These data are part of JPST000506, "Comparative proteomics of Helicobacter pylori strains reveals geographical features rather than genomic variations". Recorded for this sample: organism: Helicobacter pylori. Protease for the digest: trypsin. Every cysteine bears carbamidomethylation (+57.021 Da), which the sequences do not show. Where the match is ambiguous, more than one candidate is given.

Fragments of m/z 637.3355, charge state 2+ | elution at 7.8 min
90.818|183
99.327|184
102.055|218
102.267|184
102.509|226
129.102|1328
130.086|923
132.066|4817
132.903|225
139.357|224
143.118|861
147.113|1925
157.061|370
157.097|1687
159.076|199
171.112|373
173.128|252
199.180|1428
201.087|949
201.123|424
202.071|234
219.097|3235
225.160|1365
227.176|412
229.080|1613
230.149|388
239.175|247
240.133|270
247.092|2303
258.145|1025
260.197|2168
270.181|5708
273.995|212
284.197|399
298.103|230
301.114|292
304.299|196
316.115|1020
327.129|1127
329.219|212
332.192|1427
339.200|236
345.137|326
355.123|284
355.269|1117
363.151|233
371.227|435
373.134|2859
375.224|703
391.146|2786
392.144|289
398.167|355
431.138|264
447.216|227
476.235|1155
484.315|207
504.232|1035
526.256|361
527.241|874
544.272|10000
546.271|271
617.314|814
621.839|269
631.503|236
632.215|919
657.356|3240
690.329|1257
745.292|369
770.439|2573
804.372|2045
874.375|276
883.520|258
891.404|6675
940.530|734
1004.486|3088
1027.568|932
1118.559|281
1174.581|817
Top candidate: VGLLSNGEEDIK
Match confidence: 99%
Modified residues: none
Elemental formula: C54H92N14O21
Calculated mass: 1272.6561 Da
Explained intensity: 34%
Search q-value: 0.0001
Observed mass: 1272.656 Da
Ions assigned:
  102.055 Imm-E
  129.102 a2
  130.086 y1-NH3
  147.113 y1
  157.097 b2
  260.197 y2
  270.181 b3
  284.197 GLL internal
  298.103 GEE-H2O internal
  301.114 NGE internal
  316.115 GEE internal
  371.227 GLLS internal
  375.224 y3
  431.138 GEED internal
  690.329 y6
  804.372 y7
  874.375 y8-NH3
  891.404 y8
  1004.486 y9